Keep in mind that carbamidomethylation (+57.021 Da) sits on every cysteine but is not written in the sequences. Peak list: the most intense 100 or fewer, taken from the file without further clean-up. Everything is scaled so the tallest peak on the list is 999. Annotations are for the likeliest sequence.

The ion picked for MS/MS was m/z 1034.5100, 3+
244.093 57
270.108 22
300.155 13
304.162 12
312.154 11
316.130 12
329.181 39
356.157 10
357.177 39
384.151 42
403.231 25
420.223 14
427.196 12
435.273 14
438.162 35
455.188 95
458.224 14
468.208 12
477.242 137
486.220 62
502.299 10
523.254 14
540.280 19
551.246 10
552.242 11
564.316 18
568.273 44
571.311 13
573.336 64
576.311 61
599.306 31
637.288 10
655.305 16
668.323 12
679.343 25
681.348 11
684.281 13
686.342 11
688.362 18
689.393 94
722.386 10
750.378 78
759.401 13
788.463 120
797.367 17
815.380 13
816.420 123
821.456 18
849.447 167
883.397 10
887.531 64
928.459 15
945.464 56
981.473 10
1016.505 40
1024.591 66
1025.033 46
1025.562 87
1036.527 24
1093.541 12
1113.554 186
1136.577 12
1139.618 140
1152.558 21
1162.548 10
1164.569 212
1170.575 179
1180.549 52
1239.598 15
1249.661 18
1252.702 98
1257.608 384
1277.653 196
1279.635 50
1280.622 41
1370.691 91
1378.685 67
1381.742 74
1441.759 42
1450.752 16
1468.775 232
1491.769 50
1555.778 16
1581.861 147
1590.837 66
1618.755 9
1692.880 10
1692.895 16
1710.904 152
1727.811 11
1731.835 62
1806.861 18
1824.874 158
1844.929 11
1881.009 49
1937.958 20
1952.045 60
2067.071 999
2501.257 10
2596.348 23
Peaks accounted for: 304.162 is y2, 403.231 is y3, 502.299 is y4, 573.336 is y5, 688.362 is y6, 759.401 is y7, 816.420 is y8, 945.464 is y9, 1016.505 is y10, 1113.554 is y11, 1170.575 is y12, 1257.608 is y13, 1370.691 is y14, 1555.778 is y16, 1727.811 is y18, 1824.874 is y19, 1937.958 is y20, 435.273 is b4, 564.316 is b5, 679.343 is b6, 750.378 is b7, 849.447 is b8, 1164.569 is b10, 1277.653 is b11, 1731.835 is b16, 1844.929 is b17, 1152.558 is y12-H2O, 1239.598 is y13-H2O, 1806.861 is y19-H2O, 722.386 is a7, 821.456 is a8, 1136.577 is a10, 1249.661 is a11, 244.093 is GAD internal, 270.108 is PGD internal, 329.181 is AISG internal, 357.177 is ADAV internal, 384.151 is PGDN internal, 455.188 is PGDNA internal, 568.273 is PGDNAI internal
Ranked matches:
1) ALLHEDAVWELPGDNAISGPAEGADAVVER, probability 99%
Mods: none | Molecular formula: C135H209N37O47 | Theoretical neutral mass: 3100.5102 Da | Precursor mass error: -0.6 ppm | Share of listed intensity explained: 43%

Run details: The material is from Streptomyces rimosus subsp. rimosus. Proteolysis was carried out with trypsin. The data come from Q Exactive HF. Charge deconvolution was applied to those fragments whose charge was readable.